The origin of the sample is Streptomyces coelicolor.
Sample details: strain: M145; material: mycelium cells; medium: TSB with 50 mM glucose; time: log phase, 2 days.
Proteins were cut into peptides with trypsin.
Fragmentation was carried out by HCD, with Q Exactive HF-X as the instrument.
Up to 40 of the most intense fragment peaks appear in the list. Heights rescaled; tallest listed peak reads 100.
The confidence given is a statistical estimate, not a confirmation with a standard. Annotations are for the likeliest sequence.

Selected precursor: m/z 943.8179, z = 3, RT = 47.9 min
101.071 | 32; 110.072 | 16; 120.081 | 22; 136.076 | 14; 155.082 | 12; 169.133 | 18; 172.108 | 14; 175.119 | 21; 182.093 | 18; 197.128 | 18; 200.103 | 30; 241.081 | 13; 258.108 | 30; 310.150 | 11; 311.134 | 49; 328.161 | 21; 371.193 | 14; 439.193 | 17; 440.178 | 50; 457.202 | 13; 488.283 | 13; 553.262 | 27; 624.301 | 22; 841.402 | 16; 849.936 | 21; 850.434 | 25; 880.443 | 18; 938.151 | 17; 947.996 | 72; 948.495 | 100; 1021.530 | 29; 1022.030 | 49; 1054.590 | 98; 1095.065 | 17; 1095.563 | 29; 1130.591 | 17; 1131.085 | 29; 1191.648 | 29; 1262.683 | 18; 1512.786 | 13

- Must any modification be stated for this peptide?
  Yes; acetylation on K17.

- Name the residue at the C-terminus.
  Arginine, symbol R.

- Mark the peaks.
  175.119 = y1 +R | 488.283 = y4 +LAE | 1054.590 = y9 | 1191.648 = y10 +H | 1262.683 = y11 +A | 1512.786 = y13 +SY | 849.936 = y14++ +W | 947.996 = y16++ +PV | 1021.530 = y17++ +F | 1095.065 = y18++ +F | 1130.591 = y19++ +A | 200.103 = b2 +QA | 328.161 = b3 +Q | 457.202 = b4 +E | 182.093 = b2-H2O | 310.150 = b3-H2O | 311.134 = b3-NH3 | 439.193 = b4-H2O | 440.178 = b4-NH3 | 553.262 = b5-NH3 | 624.301 = b6-NH3 | 101.071 = a1 | 172.108 = a2 | 938.151 = precursor-NH3+++ | 169.133 = PV-CO internal | 197.128 = PV internal | 258.108 = QE internal | 371.193 = QEL internal | 110.072 = imm. H | 120.081 = imm. F | 136.076 = imm. Y | 850.434 = y14++ iso1 | 948.495 = y16++ iso1 | 1022.030 = y17++ iso1 | 1095.563 = y18++ iso1 | 1131.085 = y19++ iso1

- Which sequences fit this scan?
  #1 QAQELAFFPVWSYAHPK(+42.01)AVELAER: 0.99

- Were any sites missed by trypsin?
  No, none.

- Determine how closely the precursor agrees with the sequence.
  The m/z should be 943.8168 in theory, so the error is +1.2 ppm.

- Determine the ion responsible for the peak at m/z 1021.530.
  mz=1021.530; ion=y17++; description=the last 17 residues (FPVWSYAHPKAVELAER), charge 2+